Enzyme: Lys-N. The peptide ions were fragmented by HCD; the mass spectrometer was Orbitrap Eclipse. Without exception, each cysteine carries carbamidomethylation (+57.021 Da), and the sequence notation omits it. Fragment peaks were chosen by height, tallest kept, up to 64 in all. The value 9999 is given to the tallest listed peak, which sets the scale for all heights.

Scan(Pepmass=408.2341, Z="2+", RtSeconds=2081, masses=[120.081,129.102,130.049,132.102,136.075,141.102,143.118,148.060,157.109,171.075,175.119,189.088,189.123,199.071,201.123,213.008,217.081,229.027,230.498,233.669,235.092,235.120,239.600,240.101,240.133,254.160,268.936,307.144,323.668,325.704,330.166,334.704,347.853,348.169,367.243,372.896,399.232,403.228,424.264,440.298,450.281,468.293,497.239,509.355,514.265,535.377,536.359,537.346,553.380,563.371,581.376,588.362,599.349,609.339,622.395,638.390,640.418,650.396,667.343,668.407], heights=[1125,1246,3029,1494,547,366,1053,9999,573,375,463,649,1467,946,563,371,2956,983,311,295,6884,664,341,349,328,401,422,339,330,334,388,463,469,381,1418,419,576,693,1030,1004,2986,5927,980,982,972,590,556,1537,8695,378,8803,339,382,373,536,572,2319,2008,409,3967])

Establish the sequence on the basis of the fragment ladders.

The precursor sits at m/z 408.2341 with charge 2+, so the neutral mass is 814.454 Da.

Start at 1.007 (a proton) and follow the b series from the N-terminus:
b2 254.160: +253.153 = a mass that would fit P + R
b3 367.243: +113.083 = L/I
b4 468.293: +101.050 = T
b5 581.376: +113.083 = L/I
b6 668.407: +87.031 = S
From the end of the b ladder to the whole peptide (MH+, less water): 129.04 = E

The steps fix <gap 253.153>LTLSE, where a mass stands for residues that they leave open. L stands for leucine or isoleucine, which have the same mass.

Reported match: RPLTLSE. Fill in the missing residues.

Gap 253.153 -> RP (253.154)
Whole peptide: calculated 814.455 Da, measured 814.454.

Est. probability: 0.98
Annotation: y1-H2O (130.049), y1 (148.060), int. LS (201.123), y2-H2O (217.081), y2 (235.092), b2 (254.160), b6-H2O++ (325.704), y3-H2O (330.166), b6++ (334.704), b3 (367.243), p-H2O++ (399.232), a4 (440.298), b4-H2O (450.281), b4 (468.293), a5 (553.380), b5 (581.376), b6-H2O (650.396), b6 (668.407)